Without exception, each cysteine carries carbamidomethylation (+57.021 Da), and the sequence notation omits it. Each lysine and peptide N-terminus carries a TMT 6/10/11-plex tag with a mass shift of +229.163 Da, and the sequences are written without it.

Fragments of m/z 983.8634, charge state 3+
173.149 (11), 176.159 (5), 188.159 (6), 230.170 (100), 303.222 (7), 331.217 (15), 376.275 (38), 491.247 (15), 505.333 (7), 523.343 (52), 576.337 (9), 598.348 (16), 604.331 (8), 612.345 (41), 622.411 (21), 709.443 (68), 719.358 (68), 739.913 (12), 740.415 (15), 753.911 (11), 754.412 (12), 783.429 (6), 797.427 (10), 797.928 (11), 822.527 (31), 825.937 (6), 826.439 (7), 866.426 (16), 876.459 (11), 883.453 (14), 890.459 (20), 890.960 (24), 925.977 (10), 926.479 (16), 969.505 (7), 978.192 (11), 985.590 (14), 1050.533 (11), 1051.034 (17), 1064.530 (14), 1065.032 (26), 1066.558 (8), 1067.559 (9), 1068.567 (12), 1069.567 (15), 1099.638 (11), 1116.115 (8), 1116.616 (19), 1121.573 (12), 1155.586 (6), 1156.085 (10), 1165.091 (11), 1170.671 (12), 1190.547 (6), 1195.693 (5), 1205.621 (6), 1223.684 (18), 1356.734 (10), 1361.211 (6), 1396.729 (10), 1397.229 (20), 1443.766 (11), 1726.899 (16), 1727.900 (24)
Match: TCIDFKPWSGEANYISVFK
Confidence: near certain, 99%
Precursor mass error: -1.1 ppm
Matched intensity: 77%
Backbone bonds with an ion: 17 of 18
Protein match: Meprin A subunit beta (Mep1b, Q61847)
Residues: 103-121
Organism: Mus musculus
Residues the ladder does not order: P7-W8
Identified fragments: 376.275 y1, 523.343 y2, 622.411 y3, 709.443 y4, 822.527 y5, 985.590 y6, 1099.638 y7, 1170.671 y8, 1356.734 y10, 1443.766 y11, 1726.899 y13, 1116.115 y15++, 331.217 b1, 491.247 b2, 604.331 b3, 719.358 b4, 866.426 b5, 1223.684 b6, 612.345 b6++, 753.911 b8++, 797.427 b9++, 825.937 b10++, 890.459 b11++, 925.977 b12++, 1064.530 b14++, 505.333 y2-H2O, 1155.586 b16-H2O++, 1156.085 b16-NH3++, 303.222 a1, 576.337 a3, 1195.693 a6, 978.192 precursor-NH3+++, 230.170 whole tag, 754.412 b8++ iso1, 797.928 b9++ iso1, 826.439 b10++ iso1, 890.960 b11++ iso1, 926.479 b12++ iso1, 1065.032 b14++ iso1, 1116.616 y15++ iso1, 1727.900 y13 iso1

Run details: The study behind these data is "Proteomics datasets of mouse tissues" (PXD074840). Species sampled: Mus musculus. Proteins were digested with trypsin. Instrument: Orbitrap Exploris 240, HCD.